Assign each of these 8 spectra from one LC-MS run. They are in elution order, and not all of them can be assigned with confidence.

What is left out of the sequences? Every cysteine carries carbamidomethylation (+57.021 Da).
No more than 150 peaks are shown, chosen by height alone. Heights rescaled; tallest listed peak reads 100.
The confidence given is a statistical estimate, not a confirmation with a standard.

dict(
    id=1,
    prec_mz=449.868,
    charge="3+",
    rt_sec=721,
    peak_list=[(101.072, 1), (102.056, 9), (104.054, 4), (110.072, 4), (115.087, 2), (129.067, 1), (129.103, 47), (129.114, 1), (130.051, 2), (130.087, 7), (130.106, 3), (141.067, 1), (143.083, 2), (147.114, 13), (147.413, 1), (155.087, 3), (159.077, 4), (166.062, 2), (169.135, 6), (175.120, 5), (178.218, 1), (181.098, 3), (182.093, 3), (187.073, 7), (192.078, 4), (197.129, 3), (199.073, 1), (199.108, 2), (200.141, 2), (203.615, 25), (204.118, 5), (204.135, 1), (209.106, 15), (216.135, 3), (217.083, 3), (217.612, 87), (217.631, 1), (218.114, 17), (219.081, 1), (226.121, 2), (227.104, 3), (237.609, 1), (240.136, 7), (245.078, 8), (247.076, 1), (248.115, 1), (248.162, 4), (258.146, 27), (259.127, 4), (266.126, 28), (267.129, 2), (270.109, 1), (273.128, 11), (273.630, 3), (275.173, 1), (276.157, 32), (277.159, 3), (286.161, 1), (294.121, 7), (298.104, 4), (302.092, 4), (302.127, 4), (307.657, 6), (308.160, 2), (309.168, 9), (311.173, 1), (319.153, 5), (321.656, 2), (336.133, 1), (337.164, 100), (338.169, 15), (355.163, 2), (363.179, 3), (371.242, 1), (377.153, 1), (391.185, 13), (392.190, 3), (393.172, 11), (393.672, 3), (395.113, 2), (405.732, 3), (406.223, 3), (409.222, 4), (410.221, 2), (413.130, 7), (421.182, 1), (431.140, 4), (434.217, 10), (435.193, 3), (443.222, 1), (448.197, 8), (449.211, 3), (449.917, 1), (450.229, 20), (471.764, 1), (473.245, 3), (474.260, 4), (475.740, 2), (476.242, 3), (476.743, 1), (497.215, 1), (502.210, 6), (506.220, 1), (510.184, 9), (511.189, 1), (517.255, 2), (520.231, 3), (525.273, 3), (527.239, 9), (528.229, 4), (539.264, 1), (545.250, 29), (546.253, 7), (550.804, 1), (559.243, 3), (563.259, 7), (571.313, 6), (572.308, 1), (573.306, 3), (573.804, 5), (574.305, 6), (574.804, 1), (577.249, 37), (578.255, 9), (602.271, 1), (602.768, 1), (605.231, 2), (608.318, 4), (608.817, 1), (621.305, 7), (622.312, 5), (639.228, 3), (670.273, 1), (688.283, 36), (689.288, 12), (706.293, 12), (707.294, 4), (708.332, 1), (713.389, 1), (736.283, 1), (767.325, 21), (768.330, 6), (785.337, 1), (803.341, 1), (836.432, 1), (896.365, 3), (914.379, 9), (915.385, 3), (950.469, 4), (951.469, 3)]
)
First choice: no confident match

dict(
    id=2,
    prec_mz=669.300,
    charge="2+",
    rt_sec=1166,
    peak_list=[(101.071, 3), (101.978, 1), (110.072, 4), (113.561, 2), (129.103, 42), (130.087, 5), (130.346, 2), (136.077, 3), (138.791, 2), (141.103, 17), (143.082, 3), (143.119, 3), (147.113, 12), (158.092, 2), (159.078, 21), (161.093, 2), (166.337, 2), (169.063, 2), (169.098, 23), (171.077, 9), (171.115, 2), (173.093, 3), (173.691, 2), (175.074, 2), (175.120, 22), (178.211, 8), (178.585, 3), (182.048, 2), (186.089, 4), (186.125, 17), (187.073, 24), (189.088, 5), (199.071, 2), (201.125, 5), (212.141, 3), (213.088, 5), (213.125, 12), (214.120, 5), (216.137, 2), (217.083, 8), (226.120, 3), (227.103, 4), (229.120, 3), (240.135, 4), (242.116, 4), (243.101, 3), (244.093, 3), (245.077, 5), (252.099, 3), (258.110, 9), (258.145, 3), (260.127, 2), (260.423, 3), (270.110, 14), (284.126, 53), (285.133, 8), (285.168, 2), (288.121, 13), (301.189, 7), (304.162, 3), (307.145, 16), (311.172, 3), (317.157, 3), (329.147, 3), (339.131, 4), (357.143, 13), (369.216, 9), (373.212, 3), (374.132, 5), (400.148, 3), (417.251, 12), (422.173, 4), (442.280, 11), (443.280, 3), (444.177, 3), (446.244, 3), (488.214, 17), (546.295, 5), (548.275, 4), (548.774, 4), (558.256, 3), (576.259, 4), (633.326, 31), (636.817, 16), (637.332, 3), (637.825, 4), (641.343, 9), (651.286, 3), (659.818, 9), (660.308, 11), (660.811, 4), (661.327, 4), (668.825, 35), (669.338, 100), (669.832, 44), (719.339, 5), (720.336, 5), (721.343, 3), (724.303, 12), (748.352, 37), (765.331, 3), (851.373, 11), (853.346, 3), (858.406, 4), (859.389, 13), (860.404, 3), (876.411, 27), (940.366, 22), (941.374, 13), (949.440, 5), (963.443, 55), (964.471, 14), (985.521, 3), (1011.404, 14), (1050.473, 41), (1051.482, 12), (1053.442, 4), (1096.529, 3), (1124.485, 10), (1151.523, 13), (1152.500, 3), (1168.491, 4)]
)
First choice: DATSSQDSELER
How sure: confident
Alternatives: none found
Matched peaks:
101.071: Q immonium
158.092: y1-NH3
159.078: a2
169.063: b2-H2O
175.120: y1
187.073: b2
260.127: a3
270.110: b3-H2O
288.121: b3
304.162: y2
357.143: b4-H2O
417.251: y3
444.177: b5-H2O
546.295: y4
633.326: y5
748.352: y6
858.406: y7-H2O
859.389: y7-NH3
860.404: y7-NH3 iso1
876.411: y7
963.443: y8
1050.473: y9
1051.482: y9 iso1
1151.523: y10

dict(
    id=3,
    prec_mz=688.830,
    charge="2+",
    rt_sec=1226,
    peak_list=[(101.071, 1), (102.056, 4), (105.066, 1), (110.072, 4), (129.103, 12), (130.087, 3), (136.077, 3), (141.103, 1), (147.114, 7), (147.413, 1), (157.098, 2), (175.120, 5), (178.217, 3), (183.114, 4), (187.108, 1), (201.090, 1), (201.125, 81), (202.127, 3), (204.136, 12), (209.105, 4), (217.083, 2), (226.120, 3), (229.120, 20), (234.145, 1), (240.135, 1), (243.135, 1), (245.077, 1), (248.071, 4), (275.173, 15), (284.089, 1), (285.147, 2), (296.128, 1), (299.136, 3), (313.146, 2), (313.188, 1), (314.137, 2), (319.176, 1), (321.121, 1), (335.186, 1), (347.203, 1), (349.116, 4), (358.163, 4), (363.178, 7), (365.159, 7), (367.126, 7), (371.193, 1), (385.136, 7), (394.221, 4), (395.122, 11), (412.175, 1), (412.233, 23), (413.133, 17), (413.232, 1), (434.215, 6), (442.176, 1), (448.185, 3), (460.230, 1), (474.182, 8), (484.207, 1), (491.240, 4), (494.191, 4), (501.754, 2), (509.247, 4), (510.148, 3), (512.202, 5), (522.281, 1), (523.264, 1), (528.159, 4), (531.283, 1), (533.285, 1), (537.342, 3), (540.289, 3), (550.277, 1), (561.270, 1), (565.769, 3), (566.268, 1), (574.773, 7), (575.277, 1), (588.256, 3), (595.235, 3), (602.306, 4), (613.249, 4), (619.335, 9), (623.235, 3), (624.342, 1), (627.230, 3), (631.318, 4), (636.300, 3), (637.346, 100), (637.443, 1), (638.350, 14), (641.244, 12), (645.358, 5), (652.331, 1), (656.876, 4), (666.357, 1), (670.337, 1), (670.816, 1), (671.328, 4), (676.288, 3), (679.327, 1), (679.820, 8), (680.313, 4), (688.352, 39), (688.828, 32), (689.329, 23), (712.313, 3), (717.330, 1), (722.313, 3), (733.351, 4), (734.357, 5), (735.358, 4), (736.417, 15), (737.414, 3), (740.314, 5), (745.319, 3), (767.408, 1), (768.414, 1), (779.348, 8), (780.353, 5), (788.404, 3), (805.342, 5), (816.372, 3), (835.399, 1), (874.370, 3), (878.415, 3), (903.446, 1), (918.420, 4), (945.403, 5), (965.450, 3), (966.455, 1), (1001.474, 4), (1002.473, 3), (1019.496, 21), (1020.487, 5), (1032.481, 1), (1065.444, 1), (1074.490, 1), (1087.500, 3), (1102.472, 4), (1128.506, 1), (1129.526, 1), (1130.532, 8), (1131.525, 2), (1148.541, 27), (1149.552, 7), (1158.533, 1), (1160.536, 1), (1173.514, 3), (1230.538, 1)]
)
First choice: DLED[Dehydrated]GEVPQHAGK
How sure: leaning
Alternatives: DLEDGE[Dehydrated]VPQHAGK - doubtful
Positional isomers that this scan does not fully resolve.
Matched peaks for the first candidate:
101.071: Q immonium
102.056: E immonium
110.072: H immonium
129.103: y1-H2O
130.087: y1-NH3
147.114: y1
187.108: y2-NH3
201.125: a2
202.127: a2 iso1
204.136: y2
209.105: HA internal
226.120: PQ internal
229.120: b2
243.135: LE internal
275.173: y3
284.089: ED[Dehydrated]G internal
319.176: y6++
358.163: b3
363.178: PQH internal
394.221: y4-H2O
412.233: y4
413.133: ED[Dehydrated]GE internal
413.232: y4 iso1
434.215: PQHA internal
484.207: a5
491.240: PQHAG internal
494.191: b5-H2O
512.202: b5
523.264: y5-NH3
540.289: y5
565.769: y11-H2O++
566.268: y11-H2O++ iso1
574.773: y11++
575.277: y11++ iso1
613.249: a6
623.235: b6-H2O
631.318: y12++
637.346: y6
638.350: y6 iso1
641.244: b6
679.820: prec-H2O++
680.313: prec-NH3++
688.828: prec++
689.329: prec++ iso1
712.313: a7
736.417: y7
737.414: y7 iso1
740.314: b7
1019.496: y10
1020.487: y10 iso1
1130.532: y11-H2O
1131.525: y11-H2O iso1
1148.541: y11
1149.552: y11 iso1
1173.514: b11
1230.538: b12

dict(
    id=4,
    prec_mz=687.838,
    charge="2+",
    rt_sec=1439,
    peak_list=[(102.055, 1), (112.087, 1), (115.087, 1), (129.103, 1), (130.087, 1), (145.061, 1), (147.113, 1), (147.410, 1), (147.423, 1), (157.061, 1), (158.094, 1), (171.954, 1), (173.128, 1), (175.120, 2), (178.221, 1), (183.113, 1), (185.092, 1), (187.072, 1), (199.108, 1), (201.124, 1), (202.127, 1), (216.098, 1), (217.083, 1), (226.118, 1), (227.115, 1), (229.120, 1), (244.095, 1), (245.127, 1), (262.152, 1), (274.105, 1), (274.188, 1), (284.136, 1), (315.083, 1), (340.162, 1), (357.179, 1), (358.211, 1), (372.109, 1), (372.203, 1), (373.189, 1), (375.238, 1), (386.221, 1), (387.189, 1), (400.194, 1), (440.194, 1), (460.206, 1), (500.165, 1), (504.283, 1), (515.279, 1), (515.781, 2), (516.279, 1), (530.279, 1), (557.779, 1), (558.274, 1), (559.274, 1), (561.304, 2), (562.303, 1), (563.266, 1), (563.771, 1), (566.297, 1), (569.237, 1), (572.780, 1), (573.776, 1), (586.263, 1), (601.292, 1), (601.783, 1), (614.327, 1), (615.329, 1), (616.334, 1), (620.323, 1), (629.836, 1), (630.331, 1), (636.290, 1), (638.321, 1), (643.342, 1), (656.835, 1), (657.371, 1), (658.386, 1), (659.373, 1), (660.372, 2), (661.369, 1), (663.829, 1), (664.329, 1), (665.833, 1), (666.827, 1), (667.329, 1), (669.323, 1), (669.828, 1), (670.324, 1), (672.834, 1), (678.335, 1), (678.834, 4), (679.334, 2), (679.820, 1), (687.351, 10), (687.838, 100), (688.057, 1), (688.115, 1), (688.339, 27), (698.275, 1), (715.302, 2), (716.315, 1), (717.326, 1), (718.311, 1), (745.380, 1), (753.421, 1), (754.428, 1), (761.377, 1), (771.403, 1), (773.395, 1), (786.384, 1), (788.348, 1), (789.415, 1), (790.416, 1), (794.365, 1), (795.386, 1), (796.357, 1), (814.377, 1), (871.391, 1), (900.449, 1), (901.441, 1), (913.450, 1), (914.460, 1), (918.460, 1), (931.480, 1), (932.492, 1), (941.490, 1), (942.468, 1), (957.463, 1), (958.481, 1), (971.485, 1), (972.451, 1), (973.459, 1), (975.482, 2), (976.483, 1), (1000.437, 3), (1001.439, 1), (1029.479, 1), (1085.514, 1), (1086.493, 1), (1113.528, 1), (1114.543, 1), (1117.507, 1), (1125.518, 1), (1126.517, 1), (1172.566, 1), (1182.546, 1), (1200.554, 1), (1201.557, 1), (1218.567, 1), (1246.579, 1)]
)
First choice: [Acetyl]-GGSRGEEVGELSR
How sure: fairly confident
Alternatives: none found
Matched peaks:
102.055: E immonium
112.087: R-NH3 immonium
145.061: GS internal
157.061: b2
158.094: y1-NH3
173.128: LS-CO internal
175.120: y1
183.113: LS-H2O internal
187.072: GE internal
201.124: LS internal
202.127: LS internal iso1
216.098: a3
229.120: EV internal
244.095: b3
245.127: y2-NH3
262.152: y2
358.211: y3-NH3
372.203: a4
375.238: y3
387.189: GELS internal
400.194: b4
440.194: b5-NH3
504.283: y4
557.779: y10-NH3++
558.274: a6
561.304: y5
562.303: y5 iso1
566.297: y10++
569.237: b6-NH3
586.263: b6
601.292: y11-NH3++
601.783: y11-NH3++ iso1
638.321: y12++
643.342: y6-NH3
660.372: y6
661.369: y6 iso1
678.834: prec-H2O++
679.334: prec-H2O++ iso1
687.838: prec++
688.339: prec++ iso1
698.275: b7-NH3
715.302: b7
716.315: b7 iso1
771.403: y7-H2O
786.384: a8
789.415: y7
790.416: y7 iso1
796.357: b8-H2O
814.377: b8
871.391: b9
900.449: y8-H2O
901.441: y8-NH3
918.460: y8
957.463: y9-H2O
958.481: y9-H2O iso1
972.451: a10
973.459: a10 iso1
975.482: y9
976.483: y9 iso1
1000.437: b10
1001.439: b10 iso1
1085.514: a11
1113.528: b11
1114.543: b11 iso1
1172.566: a12
1182.546: b12-H2O
1200.554: b12
1201.557: b12 iso1

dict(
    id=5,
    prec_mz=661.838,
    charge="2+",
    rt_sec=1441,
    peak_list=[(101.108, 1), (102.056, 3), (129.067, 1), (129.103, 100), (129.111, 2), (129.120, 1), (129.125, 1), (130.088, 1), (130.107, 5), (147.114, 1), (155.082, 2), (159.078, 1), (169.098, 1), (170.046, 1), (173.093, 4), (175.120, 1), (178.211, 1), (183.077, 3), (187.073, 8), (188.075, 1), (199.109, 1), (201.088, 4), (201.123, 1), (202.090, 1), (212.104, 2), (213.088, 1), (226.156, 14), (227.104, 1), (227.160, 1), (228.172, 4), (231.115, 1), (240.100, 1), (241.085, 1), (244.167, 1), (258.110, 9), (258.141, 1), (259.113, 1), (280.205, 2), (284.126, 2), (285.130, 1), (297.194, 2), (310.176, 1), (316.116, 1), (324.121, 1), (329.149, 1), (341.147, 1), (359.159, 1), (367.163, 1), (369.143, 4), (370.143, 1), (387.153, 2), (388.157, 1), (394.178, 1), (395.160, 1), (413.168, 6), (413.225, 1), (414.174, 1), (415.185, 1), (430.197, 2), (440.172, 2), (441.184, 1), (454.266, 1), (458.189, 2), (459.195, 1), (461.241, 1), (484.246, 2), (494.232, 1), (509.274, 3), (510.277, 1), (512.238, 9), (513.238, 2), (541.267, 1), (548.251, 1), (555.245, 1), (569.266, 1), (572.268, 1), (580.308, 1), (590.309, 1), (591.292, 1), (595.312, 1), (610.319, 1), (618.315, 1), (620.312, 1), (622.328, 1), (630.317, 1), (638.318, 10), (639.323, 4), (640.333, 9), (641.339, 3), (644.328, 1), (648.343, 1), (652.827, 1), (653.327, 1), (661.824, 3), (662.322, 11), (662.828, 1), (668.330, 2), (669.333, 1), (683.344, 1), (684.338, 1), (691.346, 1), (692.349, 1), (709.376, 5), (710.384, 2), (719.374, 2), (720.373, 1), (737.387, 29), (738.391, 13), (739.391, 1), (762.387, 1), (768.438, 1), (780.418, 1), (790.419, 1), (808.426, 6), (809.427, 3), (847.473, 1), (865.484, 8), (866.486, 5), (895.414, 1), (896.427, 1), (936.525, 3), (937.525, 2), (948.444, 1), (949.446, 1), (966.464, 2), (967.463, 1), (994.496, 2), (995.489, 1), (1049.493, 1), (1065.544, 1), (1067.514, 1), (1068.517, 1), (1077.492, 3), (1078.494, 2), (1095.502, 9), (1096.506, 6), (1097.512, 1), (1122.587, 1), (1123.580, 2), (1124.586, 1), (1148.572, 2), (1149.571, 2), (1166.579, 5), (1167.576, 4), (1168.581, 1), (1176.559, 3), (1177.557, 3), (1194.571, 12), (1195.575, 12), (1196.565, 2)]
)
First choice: not identified

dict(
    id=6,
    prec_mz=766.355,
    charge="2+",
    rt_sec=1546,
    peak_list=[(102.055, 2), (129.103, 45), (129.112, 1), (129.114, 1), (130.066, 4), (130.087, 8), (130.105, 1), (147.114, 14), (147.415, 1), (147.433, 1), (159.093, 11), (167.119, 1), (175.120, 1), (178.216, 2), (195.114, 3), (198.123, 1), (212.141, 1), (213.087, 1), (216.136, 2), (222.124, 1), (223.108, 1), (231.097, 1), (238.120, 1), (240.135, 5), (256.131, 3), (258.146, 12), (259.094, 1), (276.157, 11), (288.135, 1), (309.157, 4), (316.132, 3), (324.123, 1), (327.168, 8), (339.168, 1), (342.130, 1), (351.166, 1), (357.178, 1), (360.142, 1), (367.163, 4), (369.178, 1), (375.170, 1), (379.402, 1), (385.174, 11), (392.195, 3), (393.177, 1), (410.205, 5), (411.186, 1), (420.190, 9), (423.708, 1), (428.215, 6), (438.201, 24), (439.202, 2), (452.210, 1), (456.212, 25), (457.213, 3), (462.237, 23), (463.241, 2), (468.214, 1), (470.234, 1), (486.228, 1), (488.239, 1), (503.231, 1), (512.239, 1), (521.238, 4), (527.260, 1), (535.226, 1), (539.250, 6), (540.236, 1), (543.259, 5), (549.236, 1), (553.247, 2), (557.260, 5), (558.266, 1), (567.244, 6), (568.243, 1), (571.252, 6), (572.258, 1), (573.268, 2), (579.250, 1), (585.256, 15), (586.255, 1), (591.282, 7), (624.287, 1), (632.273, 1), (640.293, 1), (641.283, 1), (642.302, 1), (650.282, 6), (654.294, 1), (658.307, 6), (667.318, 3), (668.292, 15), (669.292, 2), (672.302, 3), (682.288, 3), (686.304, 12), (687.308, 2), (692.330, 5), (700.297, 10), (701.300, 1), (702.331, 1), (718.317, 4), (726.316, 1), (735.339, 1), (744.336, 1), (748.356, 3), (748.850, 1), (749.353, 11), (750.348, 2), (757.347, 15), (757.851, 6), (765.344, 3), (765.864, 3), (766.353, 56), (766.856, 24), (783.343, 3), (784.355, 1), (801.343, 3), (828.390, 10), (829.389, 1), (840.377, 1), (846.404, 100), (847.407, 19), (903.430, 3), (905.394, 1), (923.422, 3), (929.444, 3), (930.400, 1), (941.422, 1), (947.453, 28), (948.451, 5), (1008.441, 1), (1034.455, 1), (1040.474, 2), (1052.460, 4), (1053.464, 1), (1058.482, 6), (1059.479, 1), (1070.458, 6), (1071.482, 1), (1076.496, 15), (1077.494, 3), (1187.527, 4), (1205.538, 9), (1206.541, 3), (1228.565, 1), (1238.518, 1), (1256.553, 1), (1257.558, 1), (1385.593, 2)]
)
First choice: ES[Dehydrated]KEETPGTEWEK
How sure: tentative
Alternatives: E[Dehydrated]SKEETPGTEWEK - tentative
Positional isomers that this scan does not fully resolve.
Matched peaks for the first candidate:
102.055: a1
129.103: y1-H2O
130.087: y1-NH3
147.114: y1
159.093: W immonium
198.123: S[Dehydrated]K internal
213.087: ET-H2O internal
231.097: ET internal
238.120: TPG-H2O internal
256.131: TPG internal
258.146: y2-H2O
259.094: EE internal
276.157: y2
288.135: EW-CO internal
309.157: b3-H2O
316.132: EW internal
327.168: b3
342.130: EET-H2O internal
357.178: TPGT internal
360.142: EET internal
385.174: ETPG internal
423.708: y7++
428.215: a4
438.201: b4-H2O
439.202: b4-H2O iso1
456.212: b4
457.213: b4 iso1
462.237: y3
463.241: y3 iso1
488.239: KEET internal
557.260: a5
558.266: a5 iso1
567.244: b5-H2O
568.243: b5-H2O iso1
571.252: PGTEW internal
572.258: PGTEW internal iso1
573.268: y4-H2O
585.256: b5
586.255: b5 iso1
591.282: y4
658.307: a6
667.318: y11++
668.292: b6-H2O
669.292: b6-H2O iso1
686.304: b6
687.308: b6 iso1
692.330: y5
700.297: PGTEWE internal
701.300: PGTEWE internal iso1
749.353: y6
750.348: y6 iso1
757.347: prec-H2O++
757.851: prec-H2O++ iso1
766.353: prec++
766.856: prec++ iso1
828.390: y7-H2O
829.389: y7-H2O iso1
840.377: b8
846.404: y7
847.407: y7 iso1
923.422: b9-H2O
929.444: y8-H2O
941.422: b9
947.453: y8
948.451: y8 iso1
1052.460: b10-H2O
1053.464: b10-H2O iso1
1058.482: y9-H2O
1059.479: y9-H2O iso1
1076.496: y9
1077.494: y9 iso1
1187.527: y10-H2O
1205.538: y10
1206.541: y10 iso1
1228.565: a11
1256.553: b11
1257.558: b11 iso1
1385.593: b12

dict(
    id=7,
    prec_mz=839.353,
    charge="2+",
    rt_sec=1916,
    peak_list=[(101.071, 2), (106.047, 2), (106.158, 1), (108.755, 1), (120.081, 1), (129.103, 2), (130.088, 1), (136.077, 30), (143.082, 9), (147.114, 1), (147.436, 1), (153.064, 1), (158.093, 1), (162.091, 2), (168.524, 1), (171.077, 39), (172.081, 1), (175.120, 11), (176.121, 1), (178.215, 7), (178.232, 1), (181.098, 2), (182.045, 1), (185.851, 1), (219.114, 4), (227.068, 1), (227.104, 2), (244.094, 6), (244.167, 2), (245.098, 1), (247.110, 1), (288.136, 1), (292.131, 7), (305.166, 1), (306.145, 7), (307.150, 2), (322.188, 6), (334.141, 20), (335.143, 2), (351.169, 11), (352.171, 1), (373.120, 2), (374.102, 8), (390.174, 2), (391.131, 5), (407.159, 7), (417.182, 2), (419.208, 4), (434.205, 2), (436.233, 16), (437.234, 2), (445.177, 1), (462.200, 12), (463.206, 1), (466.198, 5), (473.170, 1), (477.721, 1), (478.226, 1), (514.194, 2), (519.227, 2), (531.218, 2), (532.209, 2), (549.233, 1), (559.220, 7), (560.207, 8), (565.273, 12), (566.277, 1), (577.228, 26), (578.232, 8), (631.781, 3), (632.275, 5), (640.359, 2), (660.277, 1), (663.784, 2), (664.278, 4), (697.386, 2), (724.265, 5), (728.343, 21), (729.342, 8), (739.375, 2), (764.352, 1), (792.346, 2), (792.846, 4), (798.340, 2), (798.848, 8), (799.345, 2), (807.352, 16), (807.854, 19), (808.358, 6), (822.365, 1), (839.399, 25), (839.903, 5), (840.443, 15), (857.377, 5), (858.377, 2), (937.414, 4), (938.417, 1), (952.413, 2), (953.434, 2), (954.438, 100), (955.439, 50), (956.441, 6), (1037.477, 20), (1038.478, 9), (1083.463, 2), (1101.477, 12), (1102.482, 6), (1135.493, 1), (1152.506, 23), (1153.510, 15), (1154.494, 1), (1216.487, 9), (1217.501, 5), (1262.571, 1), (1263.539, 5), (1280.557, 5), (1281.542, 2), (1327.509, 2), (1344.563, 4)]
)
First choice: [Delta:H(2)C(2)]-SGYQDM[Oxidation]PEYENFR
How sure: fairly confident
Alternatives: none found
Matched peaks:
101.071: Q immonium
120.081: F immonium
136.077: Y immonium
143.082: a2
153.064: b2-H2O
158.093: y1-NH3
171.077: b2
172.081: b2 iso1
175.120: y1
176.121: y1 iso1
227.104: PE internal
244.094: QD internal
245.098: M[Oxidation]P internal
292.131: YQ internal
305.166: y2-NH3
306.145: a3
307.150: a3 iso1
322.188: y2
334.141: b3
335.143: b3 iso1
390.174: PEY internal
391.131: QDM[Oxidation] internal
407.159: YQD internal
419.208: y3-NH3
434.205: a4
436.233: y3
437.234: y3 iso1
445.177: b4-NH3
462.200: b4
463.206: b4 iso1
477.721: y7++
478.226: y7++ iso1
549.233: a5
559.220: b5-H2O
560.207: b5-NH3
565.273: y4
566.277: y4 iso1
577.228: b5
578.232: b5 iso1
663.784: y10-H2O++
664.278: y10-NH3++
724.265: b6
728.343: y5
729.342: y5 iso1
807.352: prec-CH4SO++
807.854: prec-CH4SO++ iso1
808.358: prec-CH4SO++ iso2
857.377: y6
858.377: y6 iso1
937.414: y7-NH3
938.417: y7-NH3 iso1
954.438: y7
955.439: y7 iso1
956.441: y7 iso2
1037.477: y8-CH4SO
1038.478: y8-CH4SO iso1
1083.463: y8-H2O
1101.477: y8
1102.482: y8 iso1
1152.506: y9-CH4SO
1153.510: y9-CH4SO iso1
1154.494: y9-CH4SO iso2
1280.557: y10-CH4SO
1281.542: y10-CH4SO iso1
1344.563: y10

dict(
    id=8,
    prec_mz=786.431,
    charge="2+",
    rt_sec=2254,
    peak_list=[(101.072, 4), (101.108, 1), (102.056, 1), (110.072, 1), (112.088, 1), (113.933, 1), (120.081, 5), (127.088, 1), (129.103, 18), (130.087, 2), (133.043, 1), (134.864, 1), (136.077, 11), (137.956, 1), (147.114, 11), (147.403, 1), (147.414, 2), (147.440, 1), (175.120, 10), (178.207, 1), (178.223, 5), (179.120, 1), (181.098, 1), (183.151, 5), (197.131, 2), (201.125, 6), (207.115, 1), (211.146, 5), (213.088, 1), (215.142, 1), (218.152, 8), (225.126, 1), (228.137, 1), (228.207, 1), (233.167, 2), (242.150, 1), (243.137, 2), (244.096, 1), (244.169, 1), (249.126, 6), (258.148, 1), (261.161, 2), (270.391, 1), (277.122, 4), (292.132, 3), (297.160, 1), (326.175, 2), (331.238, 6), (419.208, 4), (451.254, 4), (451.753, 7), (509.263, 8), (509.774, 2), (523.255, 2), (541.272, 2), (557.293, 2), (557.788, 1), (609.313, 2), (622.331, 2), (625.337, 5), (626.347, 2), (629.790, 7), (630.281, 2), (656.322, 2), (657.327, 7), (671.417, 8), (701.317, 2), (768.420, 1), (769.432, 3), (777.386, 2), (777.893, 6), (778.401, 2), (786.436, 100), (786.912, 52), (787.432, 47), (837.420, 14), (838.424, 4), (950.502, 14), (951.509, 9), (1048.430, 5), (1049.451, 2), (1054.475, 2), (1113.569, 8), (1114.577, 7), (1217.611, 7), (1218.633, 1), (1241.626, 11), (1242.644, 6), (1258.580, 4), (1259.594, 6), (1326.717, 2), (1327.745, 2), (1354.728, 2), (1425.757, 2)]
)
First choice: [Delta:H(2)C(2)]-LAREEPDIYQIAK
How sure: tentative
Alternatives: none found
Matched peaks:
101.072: Q immonium
101.108: K immonium
102.056: E immonium
112.088: R-NH3 immonium
129.103: y1-H2O
130.087: y1-NH3
136.077: Y immonium
147.114: y1
183.151: a2
201.125: y2-NH3
211.146: b2
218.152: y2
326.175: PDI internal
331.238: y3
419.208: b7++
557.293: b9++
557.788: b9++ iso1
625.337: b5
626.347: b5 iso1
786.436: prec++
837.420: b7
838.424: b7 iso1
950.502: b8
951.509: b8 iso1
1113.569: b9
1114.577: b9 iso1
1241.626: b10
1242.644: b10 iso1
1326.717: a11
1354.728: b11
1425.757: b12

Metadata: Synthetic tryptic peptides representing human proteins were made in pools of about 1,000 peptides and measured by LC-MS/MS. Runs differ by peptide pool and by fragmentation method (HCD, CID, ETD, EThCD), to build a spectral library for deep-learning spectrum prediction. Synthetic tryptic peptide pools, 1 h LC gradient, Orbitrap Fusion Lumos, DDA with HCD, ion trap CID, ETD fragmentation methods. Conditions of this sample: run type: standard; material: synthetic tryptic peptide pool. Fragmentation | HCD. These are synthetic peptides, not a digest.